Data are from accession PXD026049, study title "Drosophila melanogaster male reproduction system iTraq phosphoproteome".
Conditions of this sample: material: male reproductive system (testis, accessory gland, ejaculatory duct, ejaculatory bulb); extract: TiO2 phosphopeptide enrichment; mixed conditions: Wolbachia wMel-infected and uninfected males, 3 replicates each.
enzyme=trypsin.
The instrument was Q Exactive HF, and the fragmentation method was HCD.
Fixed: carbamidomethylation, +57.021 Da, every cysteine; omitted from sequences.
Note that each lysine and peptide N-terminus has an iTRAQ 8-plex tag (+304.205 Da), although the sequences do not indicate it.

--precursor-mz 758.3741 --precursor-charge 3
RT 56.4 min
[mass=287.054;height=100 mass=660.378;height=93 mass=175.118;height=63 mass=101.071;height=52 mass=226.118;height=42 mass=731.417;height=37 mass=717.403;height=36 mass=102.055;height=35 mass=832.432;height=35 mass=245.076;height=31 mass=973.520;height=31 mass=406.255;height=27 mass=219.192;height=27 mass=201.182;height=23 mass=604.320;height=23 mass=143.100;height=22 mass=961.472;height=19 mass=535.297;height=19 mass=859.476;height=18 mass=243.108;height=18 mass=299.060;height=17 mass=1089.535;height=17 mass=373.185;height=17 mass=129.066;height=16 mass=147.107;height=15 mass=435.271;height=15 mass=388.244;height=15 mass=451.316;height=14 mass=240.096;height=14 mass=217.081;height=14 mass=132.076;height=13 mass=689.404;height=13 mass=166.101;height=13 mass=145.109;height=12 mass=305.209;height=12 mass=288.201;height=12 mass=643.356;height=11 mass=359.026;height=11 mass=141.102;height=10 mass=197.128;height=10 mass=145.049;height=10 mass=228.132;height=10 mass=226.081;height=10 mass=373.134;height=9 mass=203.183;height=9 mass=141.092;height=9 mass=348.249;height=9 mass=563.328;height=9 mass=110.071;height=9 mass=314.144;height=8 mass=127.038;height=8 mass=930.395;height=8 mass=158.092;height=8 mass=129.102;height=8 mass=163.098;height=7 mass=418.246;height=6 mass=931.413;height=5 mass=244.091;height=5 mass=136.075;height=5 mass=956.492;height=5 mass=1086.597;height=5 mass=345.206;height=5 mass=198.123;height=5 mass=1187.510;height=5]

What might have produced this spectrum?
TES[Phospho]IDEQLNQAPQFIR, 99%

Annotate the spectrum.
  101.071 Imm-Q
  102.055 Imm-E
  158.092 y(1)-NH3+
  175.118 y(1)+
  198.123 PQ-CO internal
  217.081 DE-CO internal
  226.118 PQ internal
  228.132 LN internal
  243.108 NQ internal
  245.076 DE internal
  288.201 y(2)+
  305.209 tag ion
  314.144 NQA internal
  373.134 DEQ internal
  373.185 PQF internal
  406.255 b(1)+
  418.246 y(3)-NH3+
  435.271 y(3)+
  535.297 b(2)+
  563.328 y(4)+
  604.320 b(3)-H3PO4+
  643.356 y(5)-NH3+
  660.378 y(5)+
  717.403 b(4)-H3PO4+
  731.417 y(6)+
  832.432 b(5)-H3PO4+
  859.476 y(7)+
  956.492 y(8)-NH3+
  961.472 b(6)-H3PO4+
  973.520 y(8)+
  1086.597 y(9)+
  1089.535 b(7)-H3PO4+
  1187.510 b(7)+